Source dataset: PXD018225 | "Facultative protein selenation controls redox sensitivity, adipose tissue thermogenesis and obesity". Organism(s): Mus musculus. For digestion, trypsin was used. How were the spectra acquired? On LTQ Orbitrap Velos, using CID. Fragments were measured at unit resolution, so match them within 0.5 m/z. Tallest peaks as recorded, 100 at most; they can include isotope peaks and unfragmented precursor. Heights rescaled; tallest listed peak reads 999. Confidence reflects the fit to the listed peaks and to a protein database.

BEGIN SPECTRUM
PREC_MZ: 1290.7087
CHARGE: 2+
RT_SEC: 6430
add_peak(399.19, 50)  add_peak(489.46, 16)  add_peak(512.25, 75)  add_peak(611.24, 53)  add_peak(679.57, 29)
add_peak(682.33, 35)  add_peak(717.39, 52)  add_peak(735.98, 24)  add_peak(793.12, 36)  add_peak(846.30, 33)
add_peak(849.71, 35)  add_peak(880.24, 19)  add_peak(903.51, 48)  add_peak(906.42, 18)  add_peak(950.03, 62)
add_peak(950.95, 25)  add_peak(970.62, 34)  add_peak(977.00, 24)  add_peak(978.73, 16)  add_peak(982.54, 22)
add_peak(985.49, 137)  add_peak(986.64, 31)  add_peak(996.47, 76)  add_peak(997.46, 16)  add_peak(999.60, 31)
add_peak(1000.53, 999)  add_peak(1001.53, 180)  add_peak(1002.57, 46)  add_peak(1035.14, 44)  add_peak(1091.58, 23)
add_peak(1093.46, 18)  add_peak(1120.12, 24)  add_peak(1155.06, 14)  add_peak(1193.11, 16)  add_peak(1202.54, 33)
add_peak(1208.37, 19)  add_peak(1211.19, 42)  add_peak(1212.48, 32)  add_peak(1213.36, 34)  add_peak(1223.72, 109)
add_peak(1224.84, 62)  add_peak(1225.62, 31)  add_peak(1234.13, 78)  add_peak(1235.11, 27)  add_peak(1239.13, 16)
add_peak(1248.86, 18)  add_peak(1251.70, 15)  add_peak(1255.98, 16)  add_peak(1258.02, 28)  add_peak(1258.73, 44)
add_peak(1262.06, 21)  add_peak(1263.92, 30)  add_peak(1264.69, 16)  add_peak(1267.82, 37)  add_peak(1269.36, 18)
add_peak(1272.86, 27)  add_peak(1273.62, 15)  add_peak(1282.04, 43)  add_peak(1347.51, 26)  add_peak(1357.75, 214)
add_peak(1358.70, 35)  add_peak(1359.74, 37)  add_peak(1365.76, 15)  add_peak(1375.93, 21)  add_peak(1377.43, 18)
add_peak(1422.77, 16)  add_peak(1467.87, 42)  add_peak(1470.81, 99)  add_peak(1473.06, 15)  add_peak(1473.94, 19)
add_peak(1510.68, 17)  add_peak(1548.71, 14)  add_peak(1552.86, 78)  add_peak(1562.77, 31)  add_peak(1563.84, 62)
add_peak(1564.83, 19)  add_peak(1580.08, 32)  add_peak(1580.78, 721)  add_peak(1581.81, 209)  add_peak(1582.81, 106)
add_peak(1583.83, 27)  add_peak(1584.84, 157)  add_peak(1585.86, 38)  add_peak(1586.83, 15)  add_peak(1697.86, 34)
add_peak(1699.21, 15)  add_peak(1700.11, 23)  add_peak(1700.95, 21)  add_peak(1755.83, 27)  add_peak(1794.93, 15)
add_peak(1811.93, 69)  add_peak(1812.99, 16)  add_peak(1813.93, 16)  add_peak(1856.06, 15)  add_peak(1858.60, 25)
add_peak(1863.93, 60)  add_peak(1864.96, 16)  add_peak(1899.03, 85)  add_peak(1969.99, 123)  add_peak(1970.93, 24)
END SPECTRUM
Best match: [Acetyl]-AC[Nethylmaleimide]GLVASNLNLK[TMT6plex]PGEC[Nethylmaleimide]LK[TMT6plex] (prob. 99%)
Modified residues: acetylation on the N-terminus, N-ethylmaleimide on C2, a TMT 6/10/11-plex tag on K12, N-ethylmaleimide on C16 and a TMT 6/10/11-plex tag on K18
Molecular formula: C108[13C]8H192N26[15N]2O33S2
Theoretical neutral mass: 2579.3857 Da
Intensity explained: 73%
Protein's organism: Mus musculus
Residues the ladder does not order: N8-L9, C16-K18
Explained peaks: 399.19 b3; 512.25 b4; 611.24 b5; 682.33 b6; 717.39 y3; 793.12 y9 2+; 846.30 y4; 903.51 y5; 950.03 y12 2+; 982.54 y6-H2O; 985.49 y13 2+; 996.47 b9; 997.46 b9 isotope; 1000.53 y6; 1001.53 y6 isotope; 1035.14 y14 2+; 1091.58 y15 2+; 1120.12 y16 2+; 1223.72 b11; 1224.84 b11 isotope; 1234.13 y17 2+; 1357.75 y7; 1358.70 y7 isotope; 1470.81 y8; 1552.86 a12; 1562.77 b12-H2O; 1563.84 b12-NH3; 1564.83 b12-NH3 isotope; 1580.78 b12; 1581.81 b12 isotope; 1584.84 y9; 1585.86 y9 isotope; 1811.93 y11; 1812.99 y11 isotope; 1863.93 b15; 1864.96 b15 isotope; 1899.03 y12; 1969.99 y13; 1970.93 y13 isotope